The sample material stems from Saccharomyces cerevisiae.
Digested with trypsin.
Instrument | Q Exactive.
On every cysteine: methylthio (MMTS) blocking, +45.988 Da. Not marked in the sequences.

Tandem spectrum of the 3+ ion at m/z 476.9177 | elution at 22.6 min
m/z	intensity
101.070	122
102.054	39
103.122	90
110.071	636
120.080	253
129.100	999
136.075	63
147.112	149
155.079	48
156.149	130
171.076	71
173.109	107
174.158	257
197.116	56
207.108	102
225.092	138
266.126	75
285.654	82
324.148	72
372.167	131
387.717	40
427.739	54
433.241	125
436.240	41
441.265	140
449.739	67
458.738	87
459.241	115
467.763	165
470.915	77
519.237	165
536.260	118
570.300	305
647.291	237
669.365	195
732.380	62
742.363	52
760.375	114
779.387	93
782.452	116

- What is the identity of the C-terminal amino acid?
  K = lysine.

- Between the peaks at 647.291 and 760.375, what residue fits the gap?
  Measured gap 113.084 versus residue mass 113.084: a match to leucine or isoleucine (L/I).

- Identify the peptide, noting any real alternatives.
  HSFFQLVHQGTK, 99%

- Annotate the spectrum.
  y1 = 147.11, y4 = 433.24, y5 = 570.30, y5²⁺ = 285.65, y6 = 669.37, y7 = 782.45, b3 = 372.17, b4 = 519.24, b5 = 647.29, b5²⁺ = 324.15, b6 = 760.38, b6-H2O = 742.36, a6 = 732.38, p-H2O³⁺ = 470.92, int. HQ = 266.13, immonium Q = 101.07, immonium H = 110.07, immonium F = 120.08

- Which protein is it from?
  Glucose-6-phosphate isomerase (PGI1, P12709), residues 398 to 409.